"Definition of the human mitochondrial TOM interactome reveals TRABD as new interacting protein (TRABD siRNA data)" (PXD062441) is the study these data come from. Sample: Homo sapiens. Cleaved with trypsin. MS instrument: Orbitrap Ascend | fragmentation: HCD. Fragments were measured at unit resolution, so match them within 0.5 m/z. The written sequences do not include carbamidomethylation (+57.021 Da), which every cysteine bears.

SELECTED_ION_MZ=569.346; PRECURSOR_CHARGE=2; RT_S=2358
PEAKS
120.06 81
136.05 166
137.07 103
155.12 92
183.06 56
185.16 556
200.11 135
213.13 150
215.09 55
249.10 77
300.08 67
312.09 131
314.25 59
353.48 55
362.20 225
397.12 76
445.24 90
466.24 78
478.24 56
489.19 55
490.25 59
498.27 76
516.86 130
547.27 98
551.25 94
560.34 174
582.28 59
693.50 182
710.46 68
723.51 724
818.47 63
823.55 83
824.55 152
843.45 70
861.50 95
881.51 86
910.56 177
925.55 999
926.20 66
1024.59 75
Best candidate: IVTTPQTVLR[Label:13C(6)15N(4)] (high)
Modifications: a heavy SILAC label on R10 | Monoisotopic mass: 1136.6793 Da | Matched intensity: 56% | Protein: Large ribosomal subunit protein bL21m (MRPL21, Q7Z2W9) | Position in protein: 185-194 | Protein's organism: Homo sapiens
Assignments:
185.16,y1 or a2
213.13,b2
314.25,b3
362.20,y6++
498.27,y4
560.34,parent-H2O++
723.51,y6
823.55,b8-NH3
824.55,y7
925.55,y8
1024.59,y9